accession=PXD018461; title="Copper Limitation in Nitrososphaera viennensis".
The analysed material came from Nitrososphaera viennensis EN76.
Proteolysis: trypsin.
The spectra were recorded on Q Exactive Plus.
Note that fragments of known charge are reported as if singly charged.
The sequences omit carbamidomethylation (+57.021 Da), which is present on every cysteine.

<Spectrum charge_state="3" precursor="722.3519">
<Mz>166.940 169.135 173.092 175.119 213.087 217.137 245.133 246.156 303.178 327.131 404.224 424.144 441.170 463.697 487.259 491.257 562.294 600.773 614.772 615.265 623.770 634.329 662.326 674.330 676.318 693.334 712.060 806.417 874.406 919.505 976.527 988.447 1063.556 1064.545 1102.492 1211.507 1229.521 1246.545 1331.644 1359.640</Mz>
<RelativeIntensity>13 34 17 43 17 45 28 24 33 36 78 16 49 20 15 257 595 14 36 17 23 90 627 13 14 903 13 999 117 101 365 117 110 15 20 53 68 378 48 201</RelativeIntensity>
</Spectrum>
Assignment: TADRAFPDNNSGIIMASTGAR (almost certain)
Calculated mass: 2164.0331 Da
Precursor error: +0.3 ppm
Cleavages seen: 15 of 20
Protein: Multifunctional fusion protein (rpoA, A0A060HJ87)
Protein's organism: Nitrososphaera viennensis
Observed mass: 2164.034 Da
Residues the ladder does not order: T1-A2, D3-F6, P7-D8
Peak identities: b2+ = 173.09 | y1+ = 175.12 | internal PD = 213.09 | internal IM-CO = 217.14 | internal IM = 245.13 | y2+ = 246.16 | y3+ = 303.18 | internal PDN = 327.13 | y4+ = 404.22 | internal PDNN = 441.17 | y5+ = 491.26 | y6+ = 562.29 | b12-H2O++ = 614.77 | b12-NH3++ = 615.27 | b12++ = 623.77 | a6+ = 634.33 | b6+ = 662.33 | y7+ = 693.33 | y8+ = 806.42 | b8+ = 874.41 | y9+ = 919.51 | y10+ = 976.53 | b9+ = 988.45 | y11+ = 1063.56 | b10+ = 1102.49 | b12-NH3+ = 1229.52 | b12+ = 1246.55 | b13+ = 1359.64